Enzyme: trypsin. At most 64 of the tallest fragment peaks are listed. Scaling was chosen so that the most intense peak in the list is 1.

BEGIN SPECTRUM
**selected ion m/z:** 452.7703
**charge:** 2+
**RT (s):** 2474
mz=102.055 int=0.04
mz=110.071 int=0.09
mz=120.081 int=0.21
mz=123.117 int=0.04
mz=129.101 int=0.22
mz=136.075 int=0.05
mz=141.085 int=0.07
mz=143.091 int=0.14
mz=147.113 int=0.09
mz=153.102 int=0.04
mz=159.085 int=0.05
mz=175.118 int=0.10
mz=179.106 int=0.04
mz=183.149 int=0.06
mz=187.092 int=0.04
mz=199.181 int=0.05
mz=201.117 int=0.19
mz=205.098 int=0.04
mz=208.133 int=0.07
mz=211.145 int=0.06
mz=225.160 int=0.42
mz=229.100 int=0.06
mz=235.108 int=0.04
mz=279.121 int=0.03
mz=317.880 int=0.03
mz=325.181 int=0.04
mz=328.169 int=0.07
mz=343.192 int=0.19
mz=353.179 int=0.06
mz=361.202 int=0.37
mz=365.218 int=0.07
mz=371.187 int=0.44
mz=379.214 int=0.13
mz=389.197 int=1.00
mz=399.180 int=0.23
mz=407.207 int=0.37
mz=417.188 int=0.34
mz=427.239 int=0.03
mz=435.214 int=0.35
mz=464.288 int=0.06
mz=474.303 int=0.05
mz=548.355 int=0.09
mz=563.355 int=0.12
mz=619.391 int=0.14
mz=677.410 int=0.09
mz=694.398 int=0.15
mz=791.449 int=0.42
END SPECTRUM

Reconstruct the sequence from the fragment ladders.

With m/z 452.7703 and charge 2+, the precursor has a neutral mass of 903.526 Da.

y series | from C-terminus | start H2O + H+ (19.018):
y1 147.113: +128.095 = K
y3 365.218: +218.105 = maybe A + F; order not shown
y4 464.288: +99.070 = V
y5 563.355: +99.067 = V
y6 694.398: +131.043 = M
y7 791.449: +97.051 = P
The whole peptide (MH+) lies 113.08 above the last y ion, matching L/I

These singly charged ions give only part of the sequence: LPMVV[218.105]K. Leu and Ile weigh the same, so both are written L.

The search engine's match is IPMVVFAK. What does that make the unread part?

218.105 = FA (calculated 218.106)
Its calculated mass is 903.525 Da, and the precursor gives 903.526.

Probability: 99%
Explained peaks: imm. F (120.08) | y1-H2O (129.10) | y1 (147.11) | a2 (183.15) | b2 (211.15) | y3 (365.22) | y4 (464.29) | y5 (563.36) | y6 (694.40) | y7 (791.45)